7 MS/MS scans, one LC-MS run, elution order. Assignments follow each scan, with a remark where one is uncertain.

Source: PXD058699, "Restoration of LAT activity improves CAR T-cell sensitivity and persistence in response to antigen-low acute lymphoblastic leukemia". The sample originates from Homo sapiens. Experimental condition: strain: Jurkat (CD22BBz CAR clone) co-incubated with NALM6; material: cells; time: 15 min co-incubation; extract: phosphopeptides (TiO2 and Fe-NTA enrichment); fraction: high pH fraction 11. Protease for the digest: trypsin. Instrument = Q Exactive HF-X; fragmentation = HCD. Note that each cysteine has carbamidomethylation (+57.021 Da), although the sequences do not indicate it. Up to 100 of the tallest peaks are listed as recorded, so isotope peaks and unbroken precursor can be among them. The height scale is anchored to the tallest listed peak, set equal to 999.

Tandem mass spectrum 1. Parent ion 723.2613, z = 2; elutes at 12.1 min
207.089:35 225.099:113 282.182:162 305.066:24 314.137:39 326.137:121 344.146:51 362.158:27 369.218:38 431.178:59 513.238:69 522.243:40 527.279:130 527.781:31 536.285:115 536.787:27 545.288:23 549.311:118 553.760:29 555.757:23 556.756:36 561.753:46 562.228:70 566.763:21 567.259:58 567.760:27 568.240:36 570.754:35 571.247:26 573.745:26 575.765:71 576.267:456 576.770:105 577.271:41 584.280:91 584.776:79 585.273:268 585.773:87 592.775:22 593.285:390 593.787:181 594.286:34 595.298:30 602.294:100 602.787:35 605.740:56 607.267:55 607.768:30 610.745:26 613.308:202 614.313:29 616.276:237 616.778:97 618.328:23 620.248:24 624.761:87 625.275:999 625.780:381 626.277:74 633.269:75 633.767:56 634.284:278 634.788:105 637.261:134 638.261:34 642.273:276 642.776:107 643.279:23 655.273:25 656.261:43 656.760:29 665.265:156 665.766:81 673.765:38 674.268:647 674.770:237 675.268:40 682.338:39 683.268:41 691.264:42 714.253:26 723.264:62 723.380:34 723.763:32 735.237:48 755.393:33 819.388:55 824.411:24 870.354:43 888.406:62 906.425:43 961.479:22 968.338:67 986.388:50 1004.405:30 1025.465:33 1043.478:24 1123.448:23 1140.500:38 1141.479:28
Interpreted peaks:
mz,ion
282.182,y2
369.218,y3
613.308,y5
1004.405,y8
1141.479,y9
305.066,b2
549.311,y5-CH4SO
595.298,y5-H2O
682.338,y6-H3PO4
819.388,y7-H3PO4
906.425,y8-H3PO4
986.388,y8-H2O
1043.478,y9-H3PO4
1123.448,y9-H2O
522.243,y9-H3PO4(2+)
562.228,y9-H2O(2+)
605.740,y10-H3PO4(2+)
207.089,b2-H3PO4
344.146,b3-H3PO4
431.178,b4-H3PO4
568.240,b5-H3PO4
735.237,b6-H3PO4
674.268,prec-H3PO4(2+)
691.264,prec-CH4SO(2+)
714.253,prec-H2O(2+)
723.264,prec(2+)
362.158,int. HSH
614.313,y5 iso1
674.770,prec-H3PO4(2+) iso1
675.268,prec-H3PO4(2+) iso2
723.763,prec(2+) iso1
First choice: HS(ph)HSHS(ph)PM(ox)STR(+6) [0.60]; HSHS(ph)HS(ph)PM(ox)STR(+6) [0.35]

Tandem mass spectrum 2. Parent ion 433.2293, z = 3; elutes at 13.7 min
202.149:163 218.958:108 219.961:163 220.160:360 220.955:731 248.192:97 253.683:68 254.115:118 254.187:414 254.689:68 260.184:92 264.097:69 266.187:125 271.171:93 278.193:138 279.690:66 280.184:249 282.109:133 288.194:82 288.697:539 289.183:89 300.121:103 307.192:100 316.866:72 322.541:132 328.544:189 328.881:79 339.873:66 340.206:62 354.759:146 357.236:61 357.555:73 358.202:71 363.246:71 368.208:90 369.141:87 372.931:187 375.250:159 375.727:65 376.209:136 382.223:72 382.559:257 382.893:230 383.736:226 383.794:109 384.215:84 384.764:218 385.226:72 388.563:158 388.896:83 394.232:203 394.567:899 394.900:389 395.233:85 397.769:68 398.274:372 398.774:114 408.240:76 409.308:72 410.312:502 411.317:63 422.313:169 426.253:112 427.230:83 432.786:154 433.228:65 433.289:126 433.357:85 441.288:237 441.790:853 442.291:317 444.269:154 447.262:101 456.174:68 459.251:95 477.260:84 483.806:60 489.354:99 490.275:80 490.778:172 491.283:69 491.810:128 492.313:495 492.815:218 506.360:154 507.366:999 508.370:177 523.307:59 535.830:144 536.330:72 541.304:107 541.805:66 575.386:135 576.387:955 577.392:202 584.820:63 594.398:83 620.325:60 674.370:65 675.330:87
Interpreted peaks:
mz,ion
410.312,y3
507.366,y4
254.187,y4(2+)
674.370,y5
447.262,y7(2+)
490.778,y8(2+)
541.304,y9(2+)
584.820,y10(2+)
489.354,y4-H2O
576.387,y5-H3PO4
288.697,y5-H3PO4(2+)
354.759,y6-H3PO4(2+)
398.274,y7-H3PO4(2+)
441.790,y8-H3PO4(2+)
492.313,y9-H3PO4(2+)
535.830,y10-H3PO4(2+)
300.121,b3-H2O
427.230,prec-H2O(3+)
433.228,prec(3+)
289.183,int. SSK(+4)-H2O
307.192,int. SSK(+4)
357.236,int. PPR(+6)
408.240,int. TSSK(+4)
254.689,y4(2+) iso1
398.774,y7-H3PO4(2+) iso1
411.317,y3 iso1
442.291,y8-H3PO4(2+) iso1
491.283,y8(2+) iso1
492.815,y9-H3PO4(2+) iso1
508.370,y4 iso1
536.330,y10-H3PO4(2+) iso1
541.805,y9(2+) iso1
577.392,y5-H3PO4 iso1
First choice: ESTSSK(+4)S(ph)PPR(+6)K(+4) [0.99]
Chemical formula: C43[13C]6H79[2H]8N16O22P; Theoretical neutral mass: 1296.6622 Da; Precursor mass error: +3.0 ppm; Backbone bonds with an ion: 7 of 10

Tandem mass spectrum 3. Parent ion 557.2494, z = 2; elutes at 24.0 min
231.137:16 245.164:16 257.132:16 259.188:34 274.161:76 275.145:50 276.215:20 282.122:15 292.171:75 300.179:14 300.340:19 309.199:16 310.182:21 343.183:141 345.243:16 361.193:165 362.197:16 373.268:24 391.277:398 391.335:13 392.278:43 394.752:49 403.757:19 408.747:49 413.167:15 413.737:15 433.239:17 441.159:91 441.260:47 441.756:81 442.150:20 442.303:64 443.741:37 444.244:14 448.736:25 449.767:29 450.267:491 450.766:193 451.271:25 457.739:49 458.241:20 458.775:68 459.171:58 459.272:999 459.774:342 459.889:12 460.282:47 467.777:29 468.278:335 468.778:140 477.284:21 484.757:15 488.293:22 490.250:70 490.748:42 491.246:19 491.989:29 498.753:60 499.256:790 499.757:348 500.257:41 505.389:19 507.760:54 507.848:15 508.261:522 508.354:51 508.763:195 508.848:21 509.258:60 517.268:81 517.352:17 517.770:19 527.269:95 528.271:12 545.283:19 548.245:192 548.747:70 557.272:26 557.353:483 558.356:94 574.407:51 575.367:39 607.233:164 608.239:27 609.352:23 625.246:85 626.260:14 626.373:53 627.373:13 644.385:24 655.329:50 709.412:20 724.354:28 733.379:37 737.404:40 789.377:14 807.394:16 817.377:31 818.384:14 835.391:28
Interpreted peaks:
mz,ion
391.277,y3
655.329,y5
292.171,b2
459.171,b3
276.215,y2-H2O
373.268,y3-H2O
724.354,y6-H3PO4
443.741,y7-H3PO4(2+)
274.161,b2-H2O
275.145,b2-NH3
361.193,b3-H3PO4
441.159,b3-H2O
625.246,b5-H3PO4
835.391,b7-H3PO4
508.261,prec-H3PO4(2+)
548.245,prec-H2O(2+)
362.197,b3-H3PO4 iso1
392.278,y3 iso1
444.244,y7-H3PO4(2+) iso1
508.763,prec-H3PO4(2+) iso1
548.747,prec-H2O(2+) iso1
First choice: ER(+6)S(ph)PS(ph)PLR(+6) [0.99]
Chemical formula: C27[13C]12H70N14O19P2; Theoretical neutral mass: 1112.4819 Da; Precursor mass error: +2.1 ppm; Backbone bonds with an ion: 3 of 7

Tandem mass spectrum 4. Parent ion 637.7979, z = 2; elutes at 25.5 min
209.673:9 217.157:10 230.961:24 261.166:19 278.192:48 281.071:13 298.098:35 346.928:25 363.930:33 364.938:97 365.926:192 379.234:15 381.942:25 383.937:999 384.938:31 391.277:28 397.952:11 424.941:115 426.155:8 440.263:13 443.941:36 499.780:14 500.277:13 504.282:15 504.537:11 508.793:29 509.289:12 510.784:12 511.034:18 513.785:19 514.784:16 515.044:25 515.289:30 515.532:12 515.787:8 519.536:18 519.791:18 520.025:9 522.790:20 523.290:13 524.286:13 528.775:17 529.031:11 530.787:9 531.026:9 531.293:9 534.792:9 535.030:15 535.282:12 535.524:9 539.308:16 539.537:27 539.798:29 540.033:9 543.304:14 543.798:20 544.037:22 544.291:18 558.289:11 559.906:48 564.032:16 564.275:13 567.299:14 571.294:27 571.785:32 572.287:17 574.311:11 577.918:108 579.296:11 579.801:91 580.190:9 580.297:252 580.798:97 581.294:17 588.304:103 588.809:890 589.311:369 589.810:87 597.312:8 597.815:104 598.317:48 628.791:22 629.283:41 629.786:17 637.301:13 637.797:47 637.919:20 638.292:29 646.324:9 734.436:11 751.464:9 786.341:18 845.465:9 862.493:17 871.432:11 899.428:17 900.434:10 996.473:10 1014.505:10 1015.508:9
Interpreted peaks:
mz,ion
278.192,y2
391.277,y3
298.098,b2
426.155,b3
261.166,y2-NH3
751.464,y6-H3PO4
440.263,y7-H3PO4(2+)
508.793,y8-H3PO4(2+)
786.341,b6-H3PO4
899.428,b7-H3PO4
996.473,b8-H3PO4
588.809,prec-H3PO4(2+)
628.791,prec-H2O(2+)
629.283,prec-NH3(2+)
637.797,prec(2+)
589.311,prec-H3PO4(2+) iso1
589.810,prec-H3PO4(2+) iso2
629.786,prec-NH3(2+) iso1
900.434,b7-H3PO4 iso1
First choice: CHQS(ph)R(+6)ELPR(+6) [0.65]

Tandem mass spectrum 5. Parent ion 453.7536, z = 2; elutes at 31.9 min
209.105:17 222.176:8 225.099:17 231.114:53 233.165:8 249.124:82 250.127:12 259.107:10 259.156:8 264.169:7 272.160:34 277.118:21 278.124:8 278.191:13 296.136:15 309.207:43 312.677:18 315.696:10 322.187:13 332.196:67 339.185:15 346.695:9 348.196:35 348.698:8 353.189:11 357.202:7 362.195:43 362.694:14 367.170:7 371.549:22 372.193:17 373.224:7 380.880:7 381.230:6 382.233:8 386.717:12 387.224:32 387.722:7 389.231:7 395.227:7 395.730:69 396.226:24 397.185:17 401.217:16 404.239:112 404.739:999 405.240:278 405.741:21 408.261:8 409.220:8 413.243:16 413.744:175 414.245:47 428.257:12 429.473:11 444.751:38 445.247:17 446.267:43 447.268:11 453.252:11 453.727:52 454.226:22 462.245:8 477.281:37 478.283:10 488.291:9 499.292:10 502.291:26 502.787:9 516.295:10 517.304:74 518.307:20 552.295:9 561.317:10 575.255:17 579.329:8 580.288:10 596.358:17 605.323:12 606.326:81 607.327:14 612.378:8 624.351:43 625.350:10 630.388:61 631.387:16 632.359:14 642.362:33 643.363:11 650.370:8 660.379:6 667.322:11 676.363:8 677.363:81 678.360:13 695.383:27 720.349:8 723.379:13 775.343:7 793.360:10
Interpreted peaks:
mz,ion
222.176,y2
309.207,y3
446.267,y4
517.304,y5
259.156,y5(2+)
630.388,y6
315.696,y6(2+)
389.231,y7(2+)
277.118,b2
428.257,y4-H2O
499.292,y5-H2O
612.378,y6-H2O
259.107,b2-H2O
372.193,b3-H2O
580.288,b5-H2O
667.322,b6-H2O
249.124,a2
444.751,prec-H2O(2+)
250.127,a2 iso1
278.124,b2 iso1
447.268,y4 iso1
518.307,y5 iso1
631.387,y6 iso1
First choice: EFLAHSAK(+4) [0.85]
Chemical formula: C41H59[2H]4N11O12; Theoretical neutral mass: 905.4909 Da; Precursor mass error: +2.0 ppm; Backbone bonds with an ion: 6 of 7

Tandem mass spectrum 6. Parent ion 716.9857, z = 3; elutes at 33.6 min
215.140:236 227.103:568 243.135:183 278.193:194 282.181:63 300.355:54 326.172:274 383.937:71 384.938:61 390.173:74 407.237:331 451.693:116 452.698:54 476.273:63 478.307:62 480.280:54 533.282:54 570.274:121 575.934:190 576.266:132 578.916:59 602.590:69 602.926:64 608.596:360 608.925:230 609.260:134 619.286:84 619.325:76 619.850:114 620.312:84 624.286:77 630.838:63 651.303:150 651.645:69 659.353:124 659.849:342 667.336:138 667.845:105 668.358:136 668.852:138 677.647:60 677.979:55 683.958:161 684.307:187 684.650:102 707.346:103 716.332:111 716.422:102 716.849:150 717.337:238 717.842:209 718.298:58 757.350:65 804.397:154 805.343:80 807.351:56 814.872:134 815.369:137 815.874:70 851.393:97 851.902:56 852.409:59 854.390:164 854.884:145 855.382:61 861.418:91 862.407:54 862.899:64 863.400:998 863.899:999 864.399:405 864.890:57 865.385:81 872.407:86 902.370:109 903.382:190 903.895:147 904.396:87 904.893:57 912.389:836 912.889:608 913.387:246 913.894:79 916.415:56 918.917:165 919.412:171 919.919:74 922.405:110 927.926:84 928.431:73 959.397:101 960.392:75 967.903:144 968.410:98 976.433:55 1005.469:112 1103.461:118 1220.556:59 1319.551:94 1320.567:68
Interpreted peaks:
mz,ion
407.237,y3
902.370,y8
451.693,y8(2+)
959.397,y9
1103.461,y11
912.389,y18(2+)
608.596,y18(3+)
683.958,y20(3+)
326.172,b3
624.286,b13(2+)
533.282,y5-H3PO4
620.312,y6-H3PO4
707.346,y7-H3PO4
804.397,y8-H3PO4
861.418,y9-H3PO4
1005.469,y11-H3PO4
1220.556,y13-H3PO4
814.872,y17-H3PO4(2+)
863.400,y18-H3PO4(2+)
903.382,y18-H2O(2+)
903.895,y18-NH3(2+)
927.926,y19-H3PO4(2+)
967.903,y19-H2O(2+)
976.433,y20-H3PO4(2+)
608.925,y18(3+) iso1
609.260,y18(3+) iso2
815.369,y17-H3PO4(2+) iso1
815.874,y17-H3PO4(2+) iso2
863.899,y18-H3PO4(2+) iso1
864.399,y18-H3PO4(2+) iso2
904.396,y18-NH3(2+) iso1
904.893,y18-NH3(2+) iso2
912.889,y18(2+) iso1
913.387,y18(2+) iso2
913.894,y18(2+) iso3
928.431,y19-H3PO4(2+) iso1
960.392,y9 iso1
968.410,y19-H2O(2+) iso1
First choice: VPEPPSSHSQGSGPSSGS(ph)PER(+6) [0.90]; VPEPPSSHSQGSGPSS(ph)GSPER(+6) [0.05]
Chemical formula: C78[13C]6H132N27O37P; Theoretical neutral mass: 2147.9216 Da; Precursor mass error: +6.3 ppm; Backbone bonds with an ion: 6 of 20

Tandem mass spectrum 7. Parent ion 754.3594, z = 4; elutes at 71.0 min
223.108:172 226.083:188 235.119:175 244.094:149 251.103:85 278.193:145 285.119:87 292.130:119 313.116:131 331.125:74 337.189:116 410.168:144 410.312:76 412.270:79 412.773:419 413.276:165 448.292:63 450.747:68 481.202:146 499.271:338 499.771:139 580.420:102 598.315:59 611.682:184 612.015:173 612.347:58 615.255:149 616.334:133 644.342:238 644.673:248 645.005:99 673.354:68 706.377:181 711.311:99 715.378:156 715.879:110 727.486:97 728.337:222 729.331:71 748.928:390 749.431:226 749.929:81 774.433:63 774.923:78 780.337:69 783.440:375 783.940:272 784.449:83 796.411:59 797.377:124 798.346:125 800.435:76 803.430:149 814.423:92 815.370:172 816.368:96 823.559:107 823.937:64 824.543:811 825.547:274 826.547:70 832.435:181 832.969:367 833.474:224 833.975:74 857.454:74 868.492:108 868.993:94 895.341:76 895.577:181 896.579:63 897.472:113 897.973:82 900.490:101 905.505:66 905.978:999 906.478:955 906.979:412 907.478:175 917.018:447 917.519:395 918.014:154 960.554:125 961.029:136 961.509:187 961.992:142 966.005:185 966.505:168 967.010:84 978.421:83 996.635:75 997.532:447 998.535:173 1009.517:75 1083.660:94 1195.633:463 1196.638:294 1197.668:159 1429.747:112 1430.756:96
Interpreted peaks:
mz,ion
706.377,y5
803.430,y6
900.490,y7
450.747,y7(2+)
997.532,y8
499.271,y8(2+)
1195.633,y10
598.315,y10(2+)
1429.747,y12
715.378,y12(2+)
800.435,y14(2+)
857.454,y15(2+)
905.978,y16(2+)
897.472,y16-NH3(2+)
961.509,y17-NH3(2+)
615.255,b6-H3PO4
728.337,b7-H3PO4
815.370,b8-H3PO4
895.341,b8-H2O
978.421,b9-H3PO4
499.771,y8(2+) iso1
715.879,y12(2+) iso1
816.368,b8-H3PO4 iso1
897.973,y16-NH3(2+) iso1
906.478,y16(2+) iso1
906.979,y16(2+) iso2
907.478,y16(2+) iso3
998.535,y8 iso1
1196.638,y10 iso1
1430.756,y12 iso1
First choice: YS(ph)PNNGLSYQPNGLPHPTPPPPQHYR(+6) [0.95]
Chemical formula: C127[13C]6H191N38O41P; Theoretical neutral mass: 3013.3968 Da; Precursor mass error: +3.9 ppm; Backbone bonds with an ion: 9 of 25